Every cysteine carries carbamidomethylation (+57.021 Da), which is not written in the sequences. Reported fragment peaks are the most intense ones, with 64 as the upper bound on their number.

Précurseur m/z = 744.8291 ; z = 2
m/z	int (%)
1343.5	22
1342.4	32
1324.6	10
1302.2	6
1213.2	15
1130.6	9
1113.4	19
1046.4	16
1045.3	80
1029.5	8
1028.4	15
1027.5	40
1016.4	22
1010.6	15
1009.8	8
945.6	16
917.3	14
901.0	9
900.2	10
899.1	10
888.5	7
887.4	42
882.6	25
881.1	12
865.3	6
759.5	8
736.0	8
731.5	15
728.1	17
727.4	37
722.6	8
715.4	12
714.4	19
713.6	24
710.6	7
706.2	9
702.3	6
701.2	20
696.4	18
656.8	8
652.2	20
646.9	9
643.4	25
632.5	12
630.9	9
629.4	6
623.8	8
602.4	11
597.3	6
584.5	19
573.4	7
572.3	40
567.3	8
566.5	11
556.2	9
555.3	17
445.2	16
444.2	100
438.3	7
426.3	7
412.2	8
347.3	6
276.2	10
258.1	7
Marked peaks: 258.1 -> y2-H2O; 276.2 -> y2; 444.2 -> y4; 445.2 -> y4 13C; 555.3 -> y5-NH3; 572.3 -> y5; 573.4 -> y5 13C; 652.2 -> y12²⁺; 701.2 -> y6; 702.3 -> y6 13C; 736.0 -> precursor-H2O²⁺; 887.4 -> y8; 888.5 -> y8 13C; 917.3 -> b9; 1016.4 -> y9; 1045.3 -> b10; 1046.4 -> b10 13C; 1113.4 -> y10-NH3; 1342.4 -> b13; 1343.5 -> b13 13C
Putative peptide: GETANEEGEQPAEK [99%]
Precursor error: +4.1 ppm | Explained intensity: 48% | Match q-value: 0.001 | Observed mass: 1487.644 Da | Order taken from the database: G1-E2, T3-N5, E7-G8, P11-A12

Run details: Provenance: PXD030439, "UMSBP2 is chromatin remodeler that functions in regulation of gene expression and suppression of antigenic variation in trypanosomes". Origin (species): Trypanosoma brucei. Conditions of this sample: material: cell lysate; treatment: affinity pull-down with TbUMSBP2 bait; extract: high-salt eluate, SDS-PAGE gel band, tryptic digest. Proteolytic enzyme: trypsin. Acquired on LTQ Orbitrap with CID. Fragments were measured at unit resolution, so match them within 0.5 m/z.